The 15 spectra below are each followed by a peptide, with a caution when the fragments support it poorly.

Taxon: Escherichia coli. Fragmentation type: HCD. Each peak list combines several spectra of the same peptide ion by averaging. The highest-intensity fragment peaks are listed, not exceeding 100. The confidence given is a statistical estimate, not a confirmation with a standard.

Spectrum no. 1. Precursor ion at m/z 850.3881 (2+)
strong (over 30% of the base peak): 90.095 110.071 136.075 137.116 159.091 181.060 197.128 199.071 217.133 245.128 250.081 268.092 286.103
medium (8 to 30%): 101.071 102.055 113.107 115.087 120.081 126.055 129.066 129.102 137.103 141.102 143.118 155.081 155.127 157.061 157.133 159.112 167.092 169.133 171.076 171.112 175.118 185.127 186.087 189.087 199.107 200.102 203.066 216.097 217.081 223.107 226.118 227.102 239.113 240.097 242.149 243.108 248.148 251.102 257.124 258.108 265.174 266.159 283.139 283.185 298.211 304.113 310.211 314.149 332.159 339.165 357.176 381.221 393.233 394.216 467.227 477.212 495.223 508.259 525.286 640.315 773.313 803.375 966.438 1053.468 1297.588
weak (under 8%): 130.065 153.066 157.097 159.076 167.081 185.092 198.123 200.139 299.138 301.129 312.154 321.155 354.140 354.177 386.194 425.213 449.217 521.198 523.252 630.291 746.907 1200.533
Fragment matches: y1+ +K(+8.01) (155.127), y2+ +Q (283.185), y4+ +NQ (525.286), y5+ +D (640.315), y6+ +Y (803.375), y7+ +Y (966.438), y8+ +S (1053.468), y9+ +F (1200.533), y10+ +P (1297.588), b2+ +ES (217.081), b3+ +S (304.113), y1-H2O+ (137.116), y2-H2O+ (265.174), y2-NH3+ (266.159), y3-H2O+ (393.233), y3-NH3+ (394.216), y4-NH3+ (508.259), b2-H2O+ (199.071), b3-H2O+ (286.103), a1+ (102.055), a2+ (189.087), int. PFS-H2O (314.149), int. PFS (332.159), int. PFSY (495.223), int. YDNQ (521.198), int. PFSYYD (773.313), immonium Q (101.071), immonium F (120.081), immonium Y (136.075)
Possible sequences:
  ESSVPFSYYDNQQK(+8.01) (confidence 99%)
Protein: Glutamate/aspartate import solute-binding protein (gltI, P37902)

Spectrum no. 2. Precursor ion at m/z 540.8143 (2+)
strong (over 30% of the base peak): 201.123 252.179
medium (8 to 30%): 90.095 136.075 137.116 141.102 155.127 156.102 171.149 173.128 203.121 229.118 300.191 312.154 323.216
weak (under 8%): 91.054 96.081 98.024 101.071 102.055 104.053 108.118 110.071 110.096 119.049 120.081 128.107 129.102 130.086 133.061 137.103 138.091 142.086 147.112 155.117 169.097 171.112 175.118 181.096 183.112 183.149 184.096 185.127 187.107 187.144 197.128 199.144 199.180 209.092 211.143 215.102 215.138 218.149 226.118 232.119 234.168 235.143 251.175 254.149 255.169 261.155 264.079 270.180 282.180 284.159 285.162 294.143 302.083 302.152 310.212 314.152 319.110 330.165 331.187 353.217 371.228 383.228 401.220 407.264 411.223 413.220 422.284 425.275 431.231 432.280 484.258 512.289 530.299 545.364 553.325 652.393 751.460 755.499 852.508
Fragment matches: y1+ +K(+8.01) (155.127), y2+ +P (252.179), y3+ +A (323.216), y4+ +V (422.284), y5+ +M (553.325), y6+ +V (652.393), y7+ +V (751.460), y8+ +T (852.508), b2+ +DI (229.118), b3+ +T (330.165), y1-H2O+ (137.116), y2-H2O+ (234.168), b3-H2O+ (312.154), b4-H2O+ (411.223), a2+ (201.123), int. AP-CO (141.102), int. AP (169.097), int. VA (171.112), int. VV-CO (171.149), int. IT-CO (187.144), int. IT-H2O (197.128), int. VV (199.144), int. IT (215.138), int. TVV-H2O (282.180), int. TVV (300.191), int. MVA (302.152), int. VMVA (401.220), int. TVVM (431.231), immonium M (104.053)
Possible sequences:
  DITVVMVAPK(+8.01) (confidence 99%)
Protein: Ketol-acid reductoisomerase (NADP(+)) (ilvC, P05793)

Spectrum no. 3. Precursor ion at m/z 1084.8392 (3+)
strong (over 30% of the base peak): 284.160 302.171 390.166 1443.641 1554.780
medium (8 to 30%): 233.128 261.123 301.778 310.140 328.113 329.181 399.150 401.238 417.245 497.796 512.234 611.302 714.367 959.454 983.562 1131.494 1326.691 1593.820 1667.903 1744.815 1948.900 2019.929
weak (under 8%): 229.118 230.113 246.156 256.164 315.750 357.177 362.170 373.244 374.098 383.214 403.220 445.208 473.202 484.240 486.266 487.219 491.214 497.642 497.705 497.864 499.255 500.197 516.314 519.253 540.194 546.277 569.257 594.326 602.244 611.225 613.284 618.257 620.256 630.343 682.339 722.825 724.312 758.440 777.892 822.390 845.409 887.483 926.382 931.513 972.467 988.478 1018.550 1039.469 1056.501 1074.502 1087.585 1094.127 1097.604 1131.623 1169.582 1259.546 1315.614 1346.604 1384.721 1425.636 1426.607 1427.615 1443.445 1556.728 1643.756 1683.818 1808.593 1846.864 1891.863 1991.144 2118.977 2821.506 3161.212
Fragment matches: y2+ +AR (246.156), y3+ +H (383.214), y4+ +Y (546.277), y6+ +PA (714.367), y7+ +M (845.409), y8+ +N (959.454), y10+ +GD (1131.494), y11+ +Q (1259.546), y12+ +S (1346.604), y13+ +P (1443.641), y14+ +I (1556.728), y15+ +S (1643.756), y15++ (822.390), y16+ +T (1744.815), y17+ +F (1891.863), y18+ +G (1948.900), y19+ +A (2019.929), y20+ +V (2118.977), y25++ (1315.614), y13-H2O+ (1425.636), y13-NH3+ (1426.607), int. TSI-H2O (284.160), int. TSI (302.171), int. PDD (328.113), int. PDDA (399.150), int. PDDAI (512.234), int. PDDAIV (611.302), y13-NH3+ isotope (1427.615)
Possible sequences:
  TIVQT(+79.97)PDDAIVAGFTSIPSQGDNMPAYHAR (confidence 90%)
  T(+79.97)IVQTPDDAIVAGFTSIPSQGDNMPAYHAR (confidence 10%)
The doubt is over which residue is modified.
Protein: Putative carboxymethylenebutenolidase (ysgA, P56262)

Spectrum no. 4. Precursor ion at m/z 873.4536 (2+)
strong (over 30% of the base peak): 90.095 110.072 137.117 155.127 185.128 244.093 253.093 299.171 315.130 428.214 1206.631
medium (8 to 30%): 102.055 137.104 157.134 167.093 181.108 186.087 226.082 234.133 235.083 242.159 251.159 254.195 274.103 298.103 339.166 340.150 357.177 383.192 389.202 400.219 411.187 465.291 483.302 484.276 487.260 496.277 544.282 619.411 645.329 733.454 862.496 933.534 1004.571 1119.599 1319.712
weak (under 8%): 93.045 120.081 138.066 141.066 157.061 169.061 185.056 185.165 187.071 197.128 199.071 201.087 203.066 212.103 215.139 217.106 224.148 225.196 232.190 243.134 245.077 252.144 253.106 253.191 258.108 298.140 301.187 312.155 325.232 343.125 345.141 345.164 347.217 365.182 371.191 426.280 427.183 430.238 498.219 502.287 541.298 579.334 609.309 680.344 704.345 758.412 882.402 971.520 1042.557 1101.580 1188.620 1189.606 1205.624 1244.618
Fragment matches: y1+ +K(+8.01) (155.127), y2+ +S (242.159), y4+ +TS (430.238), y5+ +G (487.260), y6+ +G (544.282), y7+ +T (645.329), y8+ +L (758.412), y10+ +VN (971.520), y11+ +A (1042.557), y13+ +SD (1244.618), b2+ +HD (253.093), b3+ +K(+8.01) (389.202), b4+ +L (502.287), b6+ +SD (704.345), b10+ (1101.580), y1-H2O+ (137.117), y2-H2O+ (224.148), y9-NH3++ (428.214), b2-H2O+ (235.083), b3-H2O+ (371.191), b4-H2O+ (484.276), int. SDA (274.103), immonium H (110.072)
Possible sequences:
  HDK(+8.01)LSDAVNLTGGTSSK(+8.01) (confidence 99%)
Protein: Colicin I receptor (cirA, P17315)

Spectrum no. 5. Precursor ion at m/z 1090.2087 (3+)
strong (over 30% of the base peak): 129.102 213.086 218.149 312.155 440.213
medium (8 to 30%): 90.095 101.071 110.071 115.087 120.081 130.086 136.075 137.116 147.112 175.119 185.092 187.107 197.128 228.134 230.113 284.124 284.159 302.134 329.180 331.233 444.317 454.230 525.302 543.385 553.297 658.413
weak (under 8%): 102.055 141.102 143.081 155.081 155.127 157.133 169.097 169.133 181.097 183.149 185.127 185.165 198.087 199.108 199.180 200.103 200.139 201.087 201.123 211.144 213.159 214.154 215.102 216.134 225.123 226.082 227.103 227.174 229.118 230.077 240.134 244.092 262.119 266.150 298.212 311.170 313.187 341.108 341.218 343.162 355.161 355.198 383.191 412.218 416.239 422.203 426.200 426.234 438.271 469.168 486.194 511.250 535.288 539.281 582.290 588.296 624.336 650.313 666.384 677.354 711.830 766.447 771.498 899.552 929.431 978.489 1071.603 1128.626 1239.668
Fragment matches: y1+ +K (147.112), y2+ +A (218.149), y3+ +L (331.233), y4+ +L (444.317), y5+ +V (543.385), y6+ +D (658.413), y7+ +I (771.498), y8+ +Q (899.552), y10+ +ND (1128.626), b2+ +AA (143.081), b3+ +P (240.134), b4+ +D (355.161), b5+ +V (454.230), b6+ +Q (582.290), y1-H2O+ (129.102), y1-NH3+ (130.086), y2-H2O+ (200.139), y2-NH3+ (201.123), a2+ (115.087), a5+ (426.234), int. APD (284.124), int. LLA (298.212), int. PDV (312.155), int. VQL (341.218), int. DVQ (343.162), int. APDV (383.191), int. PDVQ (440.213), int. QNDQ (486.194), int. PDVQL (553.297), int. PDVQLL (666.384), immonium Q (101.071)
Possible sequences:
  AAPDVQLLM(+57.02)NDSQNDQSKQNDQIDVLLAK (confidence 65%)
  AAPDVQLLMNDSQNDQSK(+57.02)QNDQIDVLLAK (confidence 25%)
The doubt is over which residue is modified.
Protein: D-galactose/methyl-galactoside binding periplasmic protein MglB (mglB, P0AEE5)

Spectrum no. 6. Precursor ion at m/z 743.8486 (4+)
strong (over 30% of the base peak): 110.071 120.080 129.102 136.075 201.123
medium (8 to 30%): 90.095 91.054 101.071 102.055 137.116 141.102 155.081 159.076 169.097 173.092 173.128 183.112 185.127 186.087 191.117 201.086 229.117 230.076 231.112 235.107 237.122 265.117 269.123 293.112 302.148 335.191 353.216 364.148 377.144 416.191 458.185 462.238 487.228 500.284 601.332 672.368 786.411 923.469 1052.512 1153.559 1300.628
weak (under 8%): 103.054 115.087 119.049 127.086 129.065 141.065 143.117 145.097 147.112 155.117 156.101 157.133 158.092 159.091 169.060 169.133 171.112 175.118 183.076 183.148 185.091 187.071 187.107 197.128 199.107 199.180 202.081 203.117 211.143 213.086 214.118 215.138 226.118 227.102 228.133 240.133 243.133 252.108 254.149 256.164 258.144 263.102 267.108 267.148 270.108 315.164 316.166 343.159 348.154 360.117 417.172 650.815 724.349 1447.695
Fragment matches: y1+ +R(+10.01) (185.127), y2+ +A (256.164), y3+ +P (353.216), y4+ +F (500.284), y5+ +T (601.332), y6+ +A (672.368), y7+ +N (786.411), y8+ +H (923.469), y8++ (462.238), y9+ +E (1052.512), y10+ +T (1153.559), y11+ +F (1300.628), y11++ (650.815), y12+ +F (1447.695), y12++ (724.349), b2+ +DL (229.117), b3+ +N (343.159), b4+ +D (458.185), a2+ (201.123), a3+ (315.164), int. PA-CO (141.102), int. AT-CO (145.097), int. AT-H2O (155.081), int. NA-CO (158.092), int. PA (169.097), int. AT (173.092), int. EA-H2O (183.076), int. NA (186.087), int. EA (201.086), int. ND-CO (202.081), int. VN (214.118), int. LN (228.133), int. ND (230.076), int. DF-CO (235.107), int. TY-CO (237.122), int. HN (252.108), int. DF (263.102), int. TY (265.117), int. EH (267.108), int. YE (293.112), int. FPA (316.166), int. EAF (348.154), int. YEA (364.148), int. NDF (377.144), immonium E (102.055), immonium H (110.071), immonium F (120.080), immonium Y (136.075)
Possible sequences:
  DLNDFATVNATYEAFFTEHNATFPAR(+10.01) (confidence 99%)
Protein: 2-iminobutanoate/2-iminopropanoate deaminase (ridA, P0AF93)

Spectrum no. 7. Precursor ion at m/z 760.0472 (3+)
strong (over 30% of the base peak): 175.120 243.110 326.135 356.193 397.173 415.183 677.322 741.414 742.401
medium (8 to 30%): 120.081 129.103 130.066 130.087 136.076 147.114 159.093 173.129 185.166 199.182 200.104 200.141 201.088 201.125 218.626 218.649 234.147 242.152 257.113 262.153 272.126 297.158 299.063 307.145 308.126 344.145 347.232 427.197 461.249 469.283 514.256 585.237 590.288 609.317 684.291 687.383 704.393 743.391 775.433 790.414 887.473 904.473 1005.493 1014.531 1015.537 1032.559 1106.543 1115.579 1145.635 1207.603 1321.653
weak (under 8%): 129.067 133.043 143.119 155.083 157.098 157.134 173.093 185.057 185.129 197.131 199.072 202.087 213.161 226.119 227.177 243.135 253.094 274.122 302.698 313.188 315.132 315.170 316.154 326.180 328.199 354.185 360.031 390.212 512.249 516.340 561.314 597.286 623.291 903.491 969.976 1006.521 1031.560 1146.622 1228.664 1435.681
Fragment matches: y1+ +R (175.120), y2+ +S (262.153), y3+ +Q (390.212), y4+ +A (461.249), y5+ +E (590.288), y6+ +S (677.322), y7+ +L (790.414), y8+ +N (904.473), y9+ +T (1005.493), y10+ +T (1106.543), y11+ +T (1207.603), y12+ +N (1321.653), y13+ +N (1435.681), b2+ +LS (201.125), a2+ (173.129), int. NLS-H2O (297.158), int. NLS (315.170)
Possible sequences:
  LSSAVT(+57.02)NLNNTTTNLSEAQSR (confidence 99%)

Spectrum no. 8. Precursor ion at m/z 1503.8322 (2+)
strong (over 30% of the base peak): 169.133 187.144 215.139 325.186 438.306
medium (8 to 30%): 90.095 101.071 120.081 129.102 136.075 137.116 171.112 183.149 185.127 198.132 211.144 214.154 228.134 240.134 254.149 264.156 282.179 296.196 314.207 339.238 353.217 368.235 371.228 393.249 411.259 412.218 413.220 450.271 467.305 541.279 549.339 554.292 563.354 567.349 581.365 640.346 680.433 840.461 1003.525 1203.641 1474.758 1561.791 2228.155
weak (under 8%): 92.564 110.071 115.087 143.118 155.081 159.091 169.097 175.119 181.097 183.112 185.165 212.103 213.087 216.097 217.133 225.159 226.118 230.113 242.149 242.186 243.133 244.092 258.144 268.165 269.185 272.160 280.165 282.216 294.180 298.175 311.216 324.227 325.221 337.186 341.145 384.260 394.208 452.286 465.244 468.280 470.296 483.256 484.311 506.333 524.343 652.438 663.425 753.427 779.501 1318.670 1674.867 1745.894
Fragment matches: y1+ +R(+10.01) (185.127), y2+ +P (282.179), y3+ +M (413.220), y4+ +Q (541.279), y5+ +V (640.346), y6+ +I (753.427), y7+ +S (840.461), y8+ +Y (1003.525), y10+ +SL (1203.641), y11+ +D (1318.670), y13+ +GV (1474.758), y14+ +S (1561.791), y15+ +L (1674.867), y16+ +A (1745.894), y21+ (2228.155), b2+ +TL (215.139), b3+ +V (314.207), b4+ +P (411.259), b7+ +VLG (680.433), b8+ +V (779.501), b3-H2O+ (296.196), b4-H2O+ (393.249), a2+ (187.144), a7+ (652.438), int. SAA-H2O (212.103), int. SAA (230.113), int. LSG-H2O (240.134), int. GVP (254.149), int. LSG (258.144), int. ALS (272.160), int. PVQ (325.186), int. GVPV (353.217), int. PVQS (412.218), int. PVQSA (483.256), int. PVQSAA (554.292), int. PVLGVP (563.354), immonium Q (101.071), immonium Y (136.075)
Possible sequences:
  TLVPVLGVPVQSAALSGVDSLYSIVQMPR(+10.01) (confidence 95%)
Protein: N5-carboxyaminoimidazole ribonucleotide mutase (purE, P0AG18)

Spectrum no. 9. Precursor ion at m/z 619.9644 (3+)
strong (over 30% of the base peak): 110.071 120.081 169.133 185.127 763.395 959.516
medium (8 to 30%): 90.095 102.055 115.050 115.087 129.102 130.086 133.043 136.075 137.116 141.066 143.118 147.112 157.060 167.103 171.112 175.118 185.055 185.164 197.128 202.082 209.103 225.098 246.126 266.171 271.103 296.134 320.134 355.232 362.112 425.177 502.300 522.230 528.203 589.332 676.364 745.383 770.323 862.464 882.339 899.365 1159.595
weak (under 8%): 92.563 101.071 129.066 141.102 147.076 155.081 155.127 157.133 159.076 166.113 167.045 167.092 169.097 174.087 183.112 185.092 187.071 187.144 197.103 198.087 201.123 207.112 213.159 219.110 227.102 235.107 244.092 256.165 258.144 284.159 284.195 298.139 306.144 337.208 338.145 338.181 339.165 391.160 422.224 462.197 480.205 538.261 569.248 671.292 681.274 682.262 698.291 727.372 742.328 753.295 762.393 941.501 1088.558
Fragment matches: y1+ +R(+10.01) (185.127), y2+ +V (284.195), y3+ +A (355.232), y4+ +F (502.300), y5+ +S (589.332), y6+ +S (676.364), y7+ +S (763.395), y8+ +V (862.464), y9+ +P (959.516), y10+ +E (1088.558), y11+ +A (1159.595), b2+ +SN (202.082), b3+ +C(+57.02) (362.112), b7+ (770.323), b8+ +E (899.365), y7-H2O+ (745.383), y9-H2O+ (941.501), b2-NH3+ (185.055), b6-H2O+ (681.274), b6-NH3+ (682.262), b7-NH3+ (753.295), b8-NH3+ (882.339), a2+ (174.087), a7+ (742.328), int. AV-CO (143.118), int. PV-CO (169.133), int. AV (171.112), int. IS-H2O (183.112), int. SH-CO (197.103), int. PV (197.128), int. IS (201.123), int. SF-CO (207.112), int. HA (209.103), int. FA (219.110), int. SH (225.098), int. EP (227.102), int. SF (235.107), int. PVS (284.159), int. SHA (296.134), int. AEP (298.139), int. SFA (306.144), int. HAE-H2O (320.134), int. HAE (338.145), int. ISH (338.181), int. SHAE (425.177), immonium E (102.055), immonium H (110.071), immonium F (120.081), immonium C(cam) (133.043)
Possible sequences:
  SNC(+57.02)ISHAEPVSSSFAVR(+10.01) (confidence 99%)
Protein: Aspartate carbamoyltransferase regulatory chain (pyrI, P0A7F3)

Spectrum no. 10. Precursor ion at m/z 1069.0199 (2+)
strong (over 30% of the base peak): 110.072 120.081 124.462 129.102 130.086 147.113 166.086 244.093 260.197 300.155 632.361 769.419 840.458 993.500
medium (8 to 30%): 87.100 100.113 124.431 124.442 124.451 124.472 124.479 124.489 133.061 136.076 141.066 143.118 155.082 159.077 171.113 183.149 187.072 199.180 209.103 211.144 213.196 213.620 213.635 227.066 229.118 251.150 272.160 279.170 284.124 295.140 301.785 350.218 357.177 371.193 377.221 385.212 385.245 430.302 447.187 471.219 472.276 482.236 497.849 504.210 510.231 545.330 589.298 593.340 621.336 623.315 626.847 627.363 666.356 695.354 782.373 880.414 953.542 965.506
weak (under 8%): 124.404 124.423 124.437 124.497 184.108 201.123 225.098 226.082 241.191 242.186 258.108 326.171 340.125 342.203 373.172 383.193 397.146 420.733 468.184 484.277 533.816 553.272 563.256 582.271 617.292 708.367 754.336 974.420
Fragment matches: y1+ +K (147.113), y2+ +I (260.197), y4+ +GL (430.302), y5+ +D (545.330), y6+ +S (632.361), y7+ +H (769.419), y8+ +A (840.458), y9+ +L (953.542), y10++ +L (533.816), y12++ +AD (626.847), y1-H2O+ (129.102), y1-NH3+ (130.086), y2-H2O+ (242.186), int. ADL (300.155), int. HSD (340.125), int. DLL (342.203), int. SDGL (373.172), int. HSDG (397.146), immonium H (110.072), immonium F (120.081)
Possible sequences:
  KEAS(+79.97)AGNFADLLAHSDGLIK (confidence 99%)
Protein: Glutaredoxin 2 (grxB, P0AC59)

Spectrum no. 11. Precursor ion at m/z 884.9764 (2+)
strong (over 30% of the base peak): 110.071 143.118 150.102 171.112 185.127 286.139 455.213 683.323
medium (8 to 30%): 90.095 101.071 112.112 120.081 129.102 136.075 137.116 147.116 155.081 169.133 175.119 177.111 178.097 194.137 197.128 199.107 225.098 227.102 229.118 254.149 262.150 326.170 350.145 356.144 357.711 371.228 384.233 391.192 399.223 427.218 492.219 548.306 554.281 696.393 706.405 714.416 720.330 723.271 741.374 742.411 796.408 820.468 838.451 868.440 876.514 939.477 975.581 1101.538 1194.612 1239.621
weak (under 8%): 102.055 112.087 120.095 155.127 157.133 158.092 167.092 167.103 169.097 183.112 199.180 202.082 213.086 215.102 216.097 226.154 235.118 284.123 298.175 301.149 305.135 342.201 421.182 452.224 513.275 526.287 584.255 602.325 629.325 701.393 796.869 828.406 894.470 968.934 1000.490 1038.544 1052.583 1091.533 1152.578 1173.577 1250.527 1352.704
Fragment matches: y1+ +R(+10.01) (185.127), y4+ +VTY (548.306), y5+ +R(+10.01) (714.416), y11++ (629.325), y13++ +LI (742.411), b2+ +AV (171.112), b3+ +D (286.139), b4+ +L (399.223), b12-H2O++ (602.325), a2+ (143.118), a4+ (371.228), int. SNV (301.149), int. DLI (342.201), immonium Y (136.075)
Possible sequences:
  AVDLISNVAGDR(+10.01)VTYR(+10.01) (confidence 90%)
Protein: Peptidase B (pepB, P37095)

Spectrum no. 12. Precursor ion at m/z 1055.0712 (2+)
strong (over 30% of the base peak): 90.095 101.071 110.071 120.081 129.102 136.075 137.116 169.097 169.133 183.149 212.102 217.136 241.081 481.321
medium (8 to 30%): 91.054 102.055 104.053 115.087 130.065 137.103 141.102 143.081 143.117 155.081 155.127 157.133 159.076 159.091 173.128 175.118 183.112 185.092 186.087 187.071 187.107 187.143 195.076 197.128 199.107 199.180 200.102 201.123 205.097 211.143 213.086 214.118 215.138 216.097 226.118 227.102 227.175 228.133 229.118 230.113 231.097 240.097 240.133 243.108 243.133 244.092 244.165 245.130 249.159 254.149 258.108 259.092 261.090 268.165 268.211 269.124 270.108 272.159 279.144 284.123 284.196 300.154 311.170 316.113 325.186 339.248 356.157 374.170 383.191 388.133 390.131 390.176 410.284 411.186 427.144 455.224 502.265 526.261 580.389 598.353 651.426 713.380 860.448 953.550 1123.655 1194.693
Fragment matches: y1+ +K(+8.01) (155.127), y2+ +L (268.211), y3+ +A (339.248), y4+ +A (410.284), y5+ +A (481.321), y6+ +V (580.389), y7+ +A (651.426), y11+ (953.550), y13+ +GI (1123.655), y14+ +A (1194.693), b2+ +LM (245.130), b3+ +E (374.170), y1-H2O+ (137.116), a2+ (217.136), immonium E (102.055), immonium M (104.053)
Possible sequences:
  LMEEEGILAGISSGAAVAAALK(+8.01) (confidence 90%)
Protein: Cysteine synthase A (cysK, P0ABK5)

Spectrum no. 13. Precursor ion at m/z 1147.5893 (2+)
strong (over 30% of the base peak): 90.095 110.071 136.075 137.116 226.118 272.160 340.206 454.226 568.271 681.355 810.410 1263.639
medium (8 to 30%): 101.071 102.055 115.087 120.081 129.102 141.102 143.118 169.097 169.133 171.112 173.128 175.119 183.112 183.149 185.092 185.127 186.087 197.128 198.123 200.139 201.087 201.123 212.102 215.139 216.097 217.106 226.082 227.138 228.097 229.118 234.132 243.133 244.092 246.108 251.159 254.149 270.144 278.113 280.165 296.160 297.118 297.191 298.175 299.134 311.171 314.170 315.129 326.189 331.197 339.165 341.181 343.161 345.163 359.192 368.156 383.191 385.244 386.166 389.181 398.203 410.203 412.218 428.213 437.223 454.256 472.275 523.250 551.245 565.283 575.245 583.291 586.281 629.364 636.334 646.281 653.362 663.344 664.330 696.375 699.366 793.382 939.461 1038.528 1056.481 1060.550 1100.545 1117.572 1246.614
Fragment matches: y3+ +K(+8.01)GQ (340.206), y5+ +EN (583.291), y6+ +L (696.375), y7+ +N (810.410), y8+ +E (939.461), y9+ +V (1038.528), y11+ +PQ (1263.639), b3+ +TGL (272.160), b4+ +L (385.244), b5+ +S (472.275), y2-H2O+ (186.087), y4-NH3+ (437.223), y5-H2O+ (565.283), y11-NH3+ (1246.614), b3-H2O+ (254.149), b8-H2O+ (699.366), int. ASG (216.097), int. SSA-H2O (228.097), int. SSA (246.108), int. SGVP (341.181), int. VEN (343.161), int. PQVE (454.226), int. PQVEN (568.271), int. PQVENL (681.355), immonium Q (101.071), immonium E (102.055)
Possible sequences:
  TGLLSSSAASGVPQVENLENK(+8.01)GQ (confidence 99%)
Protein: Argininosuccinate synthase (argG, P0A6E4)

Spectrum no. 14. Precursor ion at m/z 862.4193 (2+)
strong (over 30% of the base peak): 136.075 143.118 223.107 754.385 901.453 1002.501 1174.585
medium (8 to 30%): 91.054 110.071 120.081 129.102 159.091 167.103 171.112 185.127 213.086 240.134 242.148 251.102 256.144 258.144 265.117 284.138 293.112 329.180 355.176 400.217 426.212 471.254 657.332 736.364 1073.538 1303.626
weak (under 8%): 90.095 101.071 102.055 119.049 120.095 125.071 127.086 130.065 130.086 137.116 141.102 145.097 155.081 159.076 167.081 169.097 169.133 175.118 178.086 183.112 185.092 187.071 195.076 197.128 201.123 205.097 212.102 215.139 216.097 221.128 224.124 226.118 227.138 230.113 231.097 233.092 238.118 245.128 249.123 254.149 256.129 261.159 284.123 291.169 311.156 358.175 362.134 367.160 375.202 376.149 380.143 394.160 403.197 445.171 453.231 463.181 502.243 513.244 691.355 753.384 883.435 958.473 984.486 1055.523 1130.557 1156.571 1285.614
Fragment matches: y1+ +R(+10.01) (185.127), y2+ +G (242.148), y3+ +S (329.180), y4+ +A (400.217), y5+ +A (471.254), y6+ +W (657.332), y7+ +P (754.385), y8+ +F (901.453), y9+ +T (1002.501), y10+ +A (1073.538), y11+ +T (1174.585), y12+ +E (1303.626), b2+ +GI (171.112), b3+ +S (258.144), y8-H2O+ (883.435), y9-H2O+ (984.486), y10-H2O+ (1055.523), y11-H2O+ (1156.571), y12-H2O+ (1285.614), b3-H2O+ (240.134), b4-H2O+ (403.197), a2+ (143.118), int. AS (159.076), int. IS-H2O (183.112), int. IS (201.123), int. AAS-H2O (212.102), int. ET-H2O (213.086), int. ASG (216.097), int. TF-CO (221.128), int. SY-CO (223.107), int. AAS (230.113), int. ET (231.097), int. SY-H2O (233.092), int. FP (245.128), int. TF (249.123), int. SY (251.102), int. PW-CO (256.144), int. YE-CO (265.117), int. PW (284.138), int. YE (293.112), int. PWA (355.176), int. SYE-H2O (362.134), int. YET-H2O (376.149), int. SYE (380.143), int. YET (394.160), int. PWAA (426.212), int. FPWA (502.243), int. PWAAS (513.244), immonium E (102.055), immonium F (120.081), immonium Y (136.075), immonium W (159.091)
Possible sequences:
  GISYETATFPWAASGR(+10.01) (confidence 99%)
Protein: Dihydrolipoyl dehydrogenase (lpdA, P0A9P0)

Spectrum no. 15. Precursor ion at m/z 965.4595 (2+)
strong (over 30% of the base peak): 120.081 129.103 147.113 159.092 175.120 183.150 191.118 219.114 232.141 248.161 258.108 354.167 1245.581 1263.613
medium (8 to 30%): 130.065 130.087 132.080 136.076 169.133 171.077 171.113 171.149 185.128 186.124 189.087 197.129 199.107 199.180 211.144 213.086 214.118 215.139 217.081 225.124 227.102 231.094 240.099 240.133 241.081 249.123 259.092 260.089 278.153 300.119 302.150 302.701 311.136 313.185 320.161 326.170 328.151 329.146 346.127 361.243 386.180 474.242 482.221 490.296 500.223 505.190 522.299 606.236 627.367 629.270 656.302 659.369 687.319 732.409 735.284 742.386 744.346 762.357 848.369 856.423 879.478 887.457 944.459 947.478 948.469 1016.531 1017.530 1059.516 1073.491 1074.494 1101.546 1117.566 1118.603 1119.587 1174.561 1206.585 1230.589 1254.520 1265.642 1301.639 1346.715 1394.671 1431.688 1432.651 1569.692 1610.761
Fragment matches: y1+ +K (147.113), y2+ +T (248.161), y3+ +L (361.243), y4+ +E (490.296), y6+ +LE (732.409), y7+ +F (879.478), y8+ +H (1016.531), y9+ +T (1117.566), y10+ +F(+0.98) (1265.642), y11+ +E (1394.671), y12++ +E (762.357), y13+ +S (1610.761), y14++ +T (856.423), b2+ +AF (219.114), b3+ +T (320.161), b11++ (656.302), b13+ +EE (1569.692), y1-H2O+ (129.103), y1-NH3+ (130.087), b3-H2O+ (302.150), a2+ (191.118), int. SEE (346.127), int. THF (386.180), immonium F (120.081), y8+ isotope (1017.530)
Possible sequences:
  AFTSEEF(+0.98)THFLEELTK (confidence 99%)
Protein: Enolase (eno, P0A6P9)